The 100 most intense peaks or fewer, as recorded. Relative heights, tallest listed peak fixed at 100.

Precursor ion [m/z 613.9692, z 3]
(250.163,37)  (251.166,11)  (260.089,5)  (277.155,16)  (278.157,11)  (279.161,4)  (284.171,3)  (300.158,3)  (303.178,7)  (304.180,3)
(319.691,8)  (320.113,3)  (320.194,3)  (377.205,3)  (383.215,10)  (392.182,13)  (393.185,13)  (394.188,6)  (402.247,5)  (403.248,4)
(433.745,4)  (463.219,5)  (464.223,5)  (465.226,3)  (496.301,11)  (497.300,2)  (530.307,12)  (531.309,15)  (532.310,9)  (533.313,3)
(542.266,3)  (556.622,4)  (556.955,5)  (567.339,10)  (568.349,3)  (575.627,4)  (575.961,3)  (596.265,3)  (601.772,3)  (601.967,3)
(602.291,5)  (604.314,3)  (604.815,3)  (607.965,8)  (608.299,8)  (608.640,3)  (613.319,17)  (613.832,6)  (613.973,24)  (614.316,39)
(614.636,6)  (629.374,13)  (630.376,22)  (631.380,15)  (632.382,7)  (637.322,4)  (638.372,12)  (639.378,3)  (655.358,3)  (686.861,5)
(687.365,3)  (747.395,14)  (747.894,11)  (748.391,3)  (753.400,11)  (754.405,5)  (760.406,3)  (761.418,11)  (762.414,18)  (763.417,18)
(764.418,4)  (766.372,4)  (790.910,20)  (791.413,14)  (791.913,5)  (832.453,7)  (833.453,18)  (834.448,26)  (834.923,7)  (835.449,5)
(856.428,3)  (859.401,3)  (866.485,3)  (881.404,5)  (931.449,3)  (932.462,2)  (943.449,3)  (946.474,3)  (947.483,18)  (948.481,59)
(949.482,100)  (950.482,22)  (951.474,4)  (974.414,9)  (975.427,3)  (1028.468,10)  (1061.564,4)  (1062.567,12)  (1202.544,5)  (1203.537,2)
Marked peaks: y3 +HAR = 383.22, y4 +L = 496.30, y5 +A = 567.34, y5 2+ = 284.17, y6 +A = 638.37, y6 2+ = 319.69, y7 +D = 753.40, y7 2+ = 377.21, y8 +L = 866.49, y8 2+ = 433.75, y14 2+ = 747.40, y15 2+ +S = 790.91, y16 3+ +S = 556.62, y17 3+ +G = 575.63, b3 +DGS = 260.09, b9 = 859.40, b10 +D = 974.41, b12 +LD = 1202.54, b12 2+ = 601.77, prec-H2O 3+ = 607.97, prec 3+ = 613.97, LDA internal = 300.16, y6 2+ iso1 = 320.19, y4 iso1 = 497.30, y16 3+ iso1 = 556.96, y17 3+ iso1 = 575.96, prec-H2O 3+ iso1 = 608.30, prec-H2O 3+ iso2 = 608.64, y6 iso1 = 639.38, y14 2+ iso1 = 747.89, y14 2+ iso2 = 748.39, y7 iso1 = 754.41, y15 2+ iso1 = 791.41, y15 2+ iso2 = 791.91
Candidate: DGSSGGRLEDLDAALHAR
Conf.: 0.99
Modifications: none | Monoisotopic mass: 1838.8871 Da | Backbone bonds with an ion: 11 of 17

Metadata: The sample material stems from Myxococcus xanthus DK 1622. Sample conditions: strain: DK1622 background; material: cells. For digestion, trypsin was used. Fragmentation was carried out by HCD, with Orbitrap Exploris 480 as the instrument.